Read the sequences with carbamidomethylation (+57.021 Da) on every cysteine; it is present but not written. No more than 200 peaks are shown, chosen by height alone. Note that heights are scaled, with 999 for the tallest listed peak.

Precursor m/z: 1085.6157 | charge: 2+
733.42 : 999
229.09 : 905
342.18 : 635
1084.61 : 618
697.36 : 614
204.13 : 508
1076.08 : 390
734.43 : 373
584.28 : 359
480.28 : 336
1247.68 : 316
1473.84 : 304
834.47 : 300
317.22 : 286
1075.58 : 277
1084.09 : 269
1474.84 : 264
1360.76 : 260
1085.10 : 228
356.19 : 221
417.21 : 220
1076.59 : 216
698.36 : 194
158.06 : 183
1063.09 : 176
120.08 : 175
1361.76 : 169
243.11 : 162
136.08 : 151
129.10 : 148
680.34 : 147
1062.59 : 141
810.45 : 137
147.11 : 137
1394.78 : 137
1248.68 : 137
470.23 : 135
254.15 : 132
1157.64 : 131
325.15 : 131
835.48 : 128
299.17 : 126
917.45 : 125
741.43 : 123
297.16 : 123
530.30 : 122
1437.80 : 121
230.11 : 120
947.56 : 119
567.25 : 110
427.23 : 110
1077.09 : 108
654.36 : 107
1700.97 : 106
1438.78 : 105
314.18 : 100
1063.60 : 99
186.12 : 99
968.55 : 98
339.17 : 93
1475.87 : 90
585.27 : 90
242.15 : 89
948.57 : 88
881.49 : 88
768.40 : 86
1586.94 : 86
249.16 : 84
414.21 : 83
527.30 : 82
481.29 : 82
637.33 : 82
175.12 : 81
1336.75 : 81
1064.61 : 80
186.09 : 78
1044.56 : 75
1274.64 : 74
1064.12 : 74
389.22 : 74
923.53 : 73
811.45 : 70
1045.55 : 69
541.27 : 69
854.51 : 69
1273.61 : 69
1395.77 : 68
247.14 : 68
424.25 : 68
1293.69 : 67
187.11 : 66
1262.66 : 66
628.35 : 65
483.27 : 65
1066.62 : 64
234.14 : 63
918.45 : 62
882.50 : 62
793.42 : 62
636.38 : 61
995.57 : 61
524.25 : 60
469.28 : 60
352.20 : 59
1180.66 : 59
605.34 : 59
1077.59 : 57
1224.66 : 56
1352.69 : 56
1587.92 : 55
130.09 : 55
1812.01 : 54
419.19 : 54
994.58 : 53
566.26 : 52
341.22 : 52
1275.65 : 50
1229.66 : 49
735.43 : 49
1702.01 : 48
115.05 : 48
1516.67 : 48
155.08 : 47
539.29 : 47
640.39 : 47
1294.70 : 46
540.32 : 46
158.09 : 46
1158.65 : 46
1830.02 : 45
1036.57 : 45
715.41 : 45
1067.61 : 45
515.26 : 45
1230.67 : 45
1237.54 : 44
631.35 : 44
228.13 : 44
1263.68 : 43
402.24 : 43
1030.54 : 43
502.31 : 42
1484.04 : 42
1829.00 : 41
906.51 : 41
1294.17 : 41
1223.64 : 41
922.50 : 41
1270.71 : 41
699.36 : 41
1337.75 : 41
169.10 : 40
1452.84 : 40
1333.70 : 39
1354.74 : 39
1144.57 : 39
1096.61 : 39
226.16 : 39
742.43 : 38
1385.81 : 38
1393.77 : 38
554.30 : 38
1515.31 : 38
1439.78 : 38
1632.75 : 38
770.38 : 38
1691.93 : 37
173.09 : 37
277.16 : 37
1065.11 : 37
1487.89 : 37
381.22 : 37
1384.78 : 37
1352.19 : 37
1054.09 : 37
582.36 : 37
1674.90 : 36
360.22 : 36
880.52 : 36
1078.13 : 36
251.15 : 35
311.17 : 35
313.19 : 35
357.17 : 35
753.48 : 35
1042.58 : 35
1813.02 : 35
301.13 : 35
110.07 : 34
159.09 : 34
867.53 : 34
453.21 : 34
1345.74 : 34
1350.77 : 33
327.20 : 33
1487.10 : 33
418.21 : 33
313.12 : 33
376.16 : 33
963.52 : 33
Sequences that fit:
1. (carb)-NALQNIILYHLTPGVYIGK [very likely, 90%]
Elemental formula: C101H160N26O27; Calculated mass: 2169.1946 Da; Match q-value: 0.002; Source protein: Periostin (Postn, Q62009); Position in protein: 559-577; Measured neutral mass: 2169.217 Da; Residues whose order the peaks leave open: Y9-H10, P13-V15
Annotation:
- 110.07: immonium H
- 129.10: y_1-H2O
- 130.09: y_1-NH3
- 136.08: immonium Y
- 147.11: y_1
- 155.08: int. PG
- 158.06: b_1
- 186.12: y_2-H2O
- 187.11: y_2-NH3
- 204.13: y_2
- 228.13: int. NI
- 229.09: b_2
- 242.15: int. LQ
- 243.11: int. QN
- 251.15: int. HL
- 254.15: int. PGV
- 313.19: int. ALQ
- 314.18: a_3
- 317.22: y_3
- 325.15: b_3-NH3
- 341.22: int. NII
- 342.18: b_3
- 352.20: int. HLT
- 356.19: int. LQN
- 414.21: int. LYH
- 417.21: int. PGVY
- 427.23: int. ALQN
- 453.21: b_4-NH3
- 470.23: b_4
- 480.28: y_4
- 481.29: y_4 isotope
- 515.26: int. YHLT
- 527.30: int. ILYH
- 530.30: int. PGVYI
- 566.26: b_5-H2O
- 567.25: b_5-NH3
- 584.28: b_5
- 680.34: b_6-NH3
- 697.36: b_6
- 698.36: b_6 isotope
- 733.42: y_7
- 734.43: y_7 isotope
- 735.43: y_7 2nd isotope
- 793.42: b_7-NH3
- 810.45: b_7
- 811.45: b_7 isotope
- 834.47: y_8
- 835.48: y_8 isotope
- 906.51: b_8-NH3
- 923.53: b_8
- 947.56: y_9
- 948.57: y_9 isotope
- 1066.62: y_10-H2O
- 1067.61: y_10-H2O isotope
- 1223.64: b_10
- 1229.66: y_11-H2O
- 1230.67: y_11-H2O isotope
- 1247.68: y_11
- 1248.68: y_11 isotope
- 1336.75: b_11
- 1337.75: b_11 isotope
- 1360.76: y_12
- 1361.76: y_12 isotope
- 1437.80: b_12
- 1473.84: y_13
- 1474.84: y_13 isotope
- 1586.94: y_14
- 1700.97: y_15
- 1812.01: y_16-NH3
- 1813.02: y_16-NH3 isotope

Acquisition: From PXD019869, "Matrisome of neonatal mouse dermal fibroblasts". The sample is from Mus musculus. The study compares the protein composition of extracellular matrices deposited in vitro by neonatal mouse dermal fibroblasts from wild-type, Spag17 heterozygous and Spag17 knockout mice. Cell-derived matrices were decellularized and analysed by label-free LC-MS/MS proteomics. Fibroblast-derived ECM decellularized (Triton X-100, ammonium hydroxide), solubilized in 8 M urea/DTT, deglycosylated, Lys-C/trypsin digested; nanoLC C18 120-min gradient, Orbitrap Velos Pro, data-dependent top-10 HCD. Sample details: material: extracellular matrix deposited by neonatal dermal fibroblasts; genotype: Spag17 heterozygous; extract: decellularized matrix, urea solubilized, deglycosylated, Lys-C/trypsin digest. Enzyme: trypsin. Analysis was carried out on LTQ Orbitrap Velos.